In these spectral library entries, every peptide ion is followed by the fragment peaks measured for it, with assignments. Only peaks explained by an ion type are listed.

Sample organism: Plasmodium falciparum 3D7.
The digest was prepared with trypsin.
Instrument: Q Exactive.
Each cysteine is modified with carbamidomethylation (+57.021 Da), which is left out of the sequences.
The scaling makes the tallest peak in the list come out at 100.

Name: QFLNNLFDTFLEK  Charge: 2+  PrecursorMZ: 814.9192
* 120.081; 100 imm. F
* 129.102; 31 y1-18
* 130.086; 20 y1-17
* 147.113; 28 y1
* 200.139; 14 internal LN-28
* 215.139; 8 internal LE-28
* 228.134; 24 internal LN
* 229.093; 14 internal NN
* 233.165; 17 internal FL-28
* 243.134; 10 internal LE
* 248.139; 57 a2
* 258.124; 27 b2-18
* 258.145; 31 y2-18
* 261.159; 12 internal FL
* 263.103; 7 internal FD
* 276.134; 27 b2
* 276.155; 23 y2
* 342.177; 17 internal LNN
* 346.140; 14 internal FDT-18
* 364.150; 15 internal FDT
* 372.191; 12 b3-17
* 389.217; 14 b3
* 389.239; 22 y3
* 477.235; 7 internal LFDT
* 485.248; 30 b4-18
* 536.309; 18 y4
* 600.277; 15 b5-17
* 637.355; 31 y5
* 712.380; 10 b6-18
* 752.382; 23 y6
* 899.450; 39 y7
* 974.467; 9 b8-18
* 1012.537; 17 y8
* 1075.519; 10 b9-18
* 1126.579; 15 y9
* 1222.585; 8 b10-18
Assignment confidence: 0.99

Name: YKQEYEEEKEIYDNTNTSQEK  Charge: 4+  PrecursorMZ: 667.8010
* 198.088; 13 internal NT-18
* 215.139; 32 internal EI-28
* 216.098; 44 internal NT
* 230.113; 15 internal QE-28
* 240.098; 18 internal QE-18
* 243.134; 13 internal EI
* 258.109; 36 internal QE
* 258.145; 51 y2-18
* 265.118; 26 internal EY-28
* 275.139; 20 b4^2
* 279.098; 16 internal YD
* 292.166; 63 b2
* 293.113; 24 internal EY
* 386.203; 33 y3-18
* 404.215; 19 y3
* 420.224; 40 b3
* 421.170; 15 internal QEY
* 491.246; 92 y4
* 549.268; 22 b4
* 592.294; 100 y5
* 688.328; 15 y6-18
* 689.311; 40 y6-17
* 706.337; 98 y6
* 712.333; 13 b5
* 785.379; 51 y13^2
* 807.390; 17 y7
* 841.372; 17 b6
* 921.427; 15 y8
* 1099.450; 16 b8
* 1356.593; 32 b10
* 1441.681; 15 a11
* 1469.673; 24 b11
* 1747.775; 15 b13
Assignment confidence: 0.99

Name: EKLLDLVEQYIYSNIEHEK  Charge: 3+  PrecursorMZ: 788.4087
* 201.123; 11 internal LD-28
* 229.118; 19 internal LD
* 240.098; 15 internal EQ-18
* 240.134; 41 b2-18
* 249.098; 9 internal EH-18
* 258.108; 15 internal EQ
* 258.145; 23 b2
* 267.109; 22 internal EH
* 276.155; 9 y2
* 328.187; 9 internal DLV
* 353.218; 15 b3-18
* 357.176; 8 internal VEQ
* 371.229; 24 b3
* 396.151; 7 internal EHE
* 413.214; 47 y3
* 441.271; 8 internal LDLV
* 466.303; 10 b4-18
* 484.313; 8 b4
* 524.247; 11 y4-18
* 542.257; 29 y4
* 581.330; 11 b5-18
* 599.339; 10 b5
* 655.341; 11 y5
* 694.414; 11 b6-18
* 712.422; 12 b6
* 769.383; 19 y6
* 793.482; 11 b7-18
* 811.494; 13 b7
* 856.416; 56 y7
* 940.534; 9 b8
* 1001.469; 8 y8-18
* 1019.479; 100 y8
* 1050.585; 10 b9-18
* 1068.594; 18 b9
* 1132.563; 39 y9
* 1231.656; 14 b10
* 1295.625; 23 y10
* 1552.723; 9 y12
Assignment confidence: 0.99

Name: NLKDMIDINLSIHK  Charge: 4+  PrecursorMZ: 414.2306
* 129.103; 18 y1-18
* 130.087; 6 y1-17
* 147.113; 9 y1
* 183.113; 15 internal LS-18
* 200.140; 27 a2
* 201.124; 100 internal LS
* 211.108; 4 b2-17
* 219.080; 7 internal DM-28
* 228.135; 16 b2
* 244.129; 6 internal KD
* 247.075; 6 internal DM
* 251.151; 9 internal IH
* 266.162; 24 y2-18
* 284.172; 44 y2
* 320.172; 7 internal SIH-18
* 338.183; 10 internal SIH
* 343.162; 11 internal DIN
* 375.170; 5 internal KDM
* 397.256; 10 y3
* 451.267; 4 internal LSIH
* 454.230; 20 b4-17
* 466.278; 4 y4-18
* 471.257; 19 b4
* 484.289; 36 y4
* 574.303; 4 a5
* 583.324; 3 y10-18^2
* 585.271; 4 b5-17
* 597.373; 19 y5
* 602.298; 14 b5
* 694.389; 10 y6-17
* 711.416; 43 y6
* 830.408; 4 b7
* 939.527; 6 y8
Assignment confidence: 0.99

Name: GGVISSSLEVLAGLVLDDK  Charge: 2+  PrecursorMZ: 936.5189
* 129.102; 59 y1-18
* 130.086; 30 y1-17
* 147.113; 56 y1
* 171.113; 21 internal GL
* 173.129; 20 internal IS-28
* 183.113; 22 internal IS-18
* 185.165; 21 internal VI-28
* 186.124; 17 a3
* 201.123; 44 internal IS
* 213.160; 21 internal VI
* 214.118; 100 b3
* 242.150; 33 internal LAG
* 262.139; 57 y2
* 270.181; 21 internal GVI
* 299.208; 17 a4
* 327.202; 26 b4
* 330.165; 17 internal SLE
* 341.219; 32 internal VLAG
* 377.166; 47 y3
* 396.223; 20 b5-18
* 414.234; 18 b5
* 490.250; 83 y4
* 589.318; 49 y5
* 702.402; 24 y6
* 759.423; 79 y7
* 830.464; 58 y8
* 943.545; 55 y9
* 1042.617; 44 y10
* 1171.655; 33 y11
* 1284.738; 27 y12
* 1371.776; 27 y13
* 1458.801; 24 y14
* 1545.829; 37 y15
Assignment confidence: 0.99